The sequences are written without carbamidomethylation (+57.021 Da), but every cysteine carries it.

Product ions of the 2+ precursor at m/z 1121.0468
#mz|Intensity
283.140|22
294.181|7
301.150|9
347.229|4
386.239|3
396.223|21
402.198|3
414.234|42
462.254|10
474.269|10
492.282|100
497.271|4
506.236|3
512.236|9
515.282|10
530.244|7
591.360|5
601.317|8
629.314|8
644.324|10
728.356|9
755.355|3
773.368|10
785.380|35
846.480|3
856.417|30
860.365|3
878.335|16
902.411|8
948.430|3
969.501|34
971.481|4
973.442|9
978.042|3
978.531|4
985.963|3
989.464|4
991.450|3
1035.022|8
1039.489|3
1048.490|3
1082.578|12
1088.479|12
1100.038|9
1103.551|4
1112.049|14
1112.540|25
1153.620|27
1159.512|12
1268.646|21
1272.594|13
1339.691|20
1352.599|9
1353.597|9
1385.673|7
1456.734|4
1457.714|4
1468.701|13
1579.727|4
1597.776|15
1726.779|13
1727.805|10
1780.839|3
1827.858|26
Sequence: GDKITEEEADAILAGHEDTVK
Estimated probability: 99%
PTMs: none
Error: -0.8 ppm
Matched intensity: 63%
Bonds covered: 16 of 20
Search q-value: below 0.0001
Measured neutral mass: 2240.079 Da
Peak labels:
- 283.140: b3-18
- 301.150: b3
- 347.229: y3
- 386.239: a4
- 396.223: b4-18
- 414.234: b4
- 462.254: y4
- 497.271: b5-18
- 515.282: b5
- 644.324: b6
- 728.356: y6
- 755.355: b7-18
- 773.368: b7
- 785.380: y7
- 856.417: y8
- 902.411: b8
- 969.501: y9
- 973.442: b9
- 989.464: b19-18(2+)
- 1035.022: y19(2+)
- 1039.489: b20-17(2+)
- 1082.578: y10
- 1088.479: b10
- 1112.049: parent-18(2+)
- 1112.540: parent-17(2+)
- 1153.620: y11
- 1159.512: b11
- 1268.646: y12
- 1272.594: b12
- 1339.691: y13
- 1385.673: b13
- 1597.776: y15
- 1827.858: y17

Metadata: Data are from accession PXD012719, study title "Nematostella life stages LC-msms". Species: Nematostella vectensis. The proteins underwent trypsin digestion. Instrument = Q Exactive; fragmentation = HCD.